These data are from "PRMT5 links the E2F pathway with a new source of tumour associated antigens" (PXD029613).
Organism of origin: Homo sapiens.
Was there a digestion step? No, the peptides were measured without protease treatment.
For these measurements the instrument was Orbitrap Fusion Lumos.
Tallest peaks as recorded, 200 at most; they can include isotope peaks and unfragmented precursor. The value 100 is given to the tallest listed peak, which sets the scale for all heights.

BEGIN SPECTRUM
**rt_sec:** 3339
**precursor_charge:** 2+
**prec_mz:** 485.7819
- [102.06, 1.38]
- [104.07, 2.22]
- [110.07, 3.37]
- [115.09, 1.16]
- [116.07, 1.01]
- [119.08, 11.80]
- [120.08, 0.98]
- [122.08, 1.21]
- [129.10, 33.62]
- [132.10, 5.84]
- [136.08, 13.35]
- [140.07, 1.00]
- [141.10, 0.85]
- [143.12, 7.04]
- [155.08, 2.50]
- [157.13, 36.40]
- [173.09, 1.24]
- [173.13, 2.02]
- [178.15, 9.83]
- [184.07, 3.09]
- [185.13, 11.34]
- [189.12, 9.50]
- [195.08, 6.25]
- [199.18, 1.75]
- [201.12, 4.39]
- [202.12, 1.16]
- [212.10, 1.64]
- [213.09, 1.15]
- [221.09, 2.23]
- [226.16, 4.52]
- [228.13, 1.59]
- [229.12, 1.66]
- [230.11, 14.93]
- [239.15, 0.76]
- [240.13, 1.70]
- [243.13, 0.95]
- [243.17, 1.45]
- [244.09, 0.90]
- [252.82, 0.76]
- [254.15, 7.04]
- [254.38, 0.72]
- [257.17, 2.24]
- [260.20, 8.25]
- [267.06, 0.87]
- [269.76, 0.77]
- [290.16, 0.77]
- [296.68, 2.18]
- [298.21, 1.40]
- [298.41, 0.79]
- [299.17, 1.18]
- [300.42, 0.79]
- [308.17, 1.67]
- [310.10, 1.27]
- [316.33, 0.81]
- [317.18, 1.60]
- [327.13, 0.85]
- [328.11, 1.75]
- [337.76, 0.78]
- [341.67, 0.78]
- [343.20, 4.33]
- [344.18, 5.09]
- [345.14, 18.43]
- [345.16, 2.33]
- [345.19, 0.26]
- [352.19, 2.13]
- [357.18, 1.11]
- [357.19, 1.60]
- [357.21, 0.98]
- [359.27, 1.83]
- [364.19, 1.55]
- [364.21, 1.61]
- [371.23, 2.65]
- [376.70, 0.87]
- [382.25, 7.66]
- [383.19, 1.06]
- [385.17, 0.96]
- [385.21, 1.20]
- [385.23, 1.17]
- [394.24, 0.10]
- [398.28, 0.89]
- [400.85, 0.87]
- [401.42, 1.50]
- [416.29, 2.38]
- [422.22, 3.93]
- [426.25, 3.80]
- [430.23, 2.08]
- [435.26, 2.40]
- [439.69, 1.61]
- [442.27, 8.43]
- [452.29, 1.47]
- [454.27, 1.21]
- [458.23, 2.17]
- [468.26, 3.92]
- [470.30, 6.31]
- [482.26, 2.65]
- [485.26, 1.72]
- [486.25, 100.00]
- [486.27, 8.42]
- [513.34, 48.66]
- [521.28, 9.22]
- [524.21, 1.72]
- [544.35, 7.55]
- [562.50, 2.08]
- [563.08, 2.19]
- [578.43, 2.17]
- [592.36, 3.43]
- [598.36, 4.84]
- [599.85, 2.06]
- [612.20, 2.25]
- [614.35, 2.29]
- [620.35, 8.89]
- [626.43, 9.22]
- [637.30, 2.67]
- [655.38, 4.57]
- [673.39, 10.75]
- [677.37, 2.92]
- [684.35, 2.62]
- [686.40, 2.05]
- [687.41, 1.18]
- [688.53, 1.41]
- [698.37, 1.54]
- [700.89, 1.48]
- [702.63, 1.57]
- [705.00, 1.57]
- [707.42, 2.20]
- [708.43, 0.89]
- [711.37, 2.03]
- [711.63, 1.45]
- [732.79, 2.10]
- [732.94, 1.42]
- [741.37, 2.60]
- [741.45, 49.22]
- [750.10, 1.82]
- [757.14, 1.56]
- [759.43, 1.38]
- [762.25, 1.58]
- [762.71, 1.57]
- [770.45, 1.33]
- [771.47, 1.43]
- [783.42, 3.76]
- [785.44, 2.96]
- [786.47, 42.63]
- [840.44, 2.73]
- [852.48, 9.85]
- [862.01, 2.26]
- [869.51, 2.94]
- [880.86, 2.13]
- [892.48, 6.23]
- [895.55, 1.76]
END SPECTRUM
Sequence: TQDLPGVKL
Match confidence: secure, 99%
Chemical formula: C43H75N11O14; Calculated monoisotopic mass: 969.5495 Da; Precursor error: -0.3 ppm; Cleavages seen: 8 of 8; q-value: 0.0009; From protein: Small ribosomal subunit protein uS12m (MRPS12, O15235); Residues: 115-123; Observed mass: 969.549 Da; Residues whose order the peaks leave open: none
Identified fragments: 132.10 (y1); 260.20 (y2); 359.27 (y3); 416.29 (y4); 513.34 (y5); 257.17 (y5(2+)); 626.43 (y6); 741.45 (y7); 371.23 (y7(2+)); 869.51 (y8); 435.26 (y8(2+)); 230.11 (b2); 345.14 (b3); 458.23 (b4); 711.37 (b7); 243.17 (y2-NH3); 398.28 (y4-H2O); 852.48 (y8-NH3); 426.25 (y8-H2O(2+)); 212.10 (b2-H2O); 213.09 (b2-NH3); 327.13 (b3-H2O); 328.11 (b3-NH3); 202.12 (a2); 430.23 (a4); 254.15 (int PGV); 357.18 (int QDL); 382.25 (int PGVK); 383.19 (int DLPG)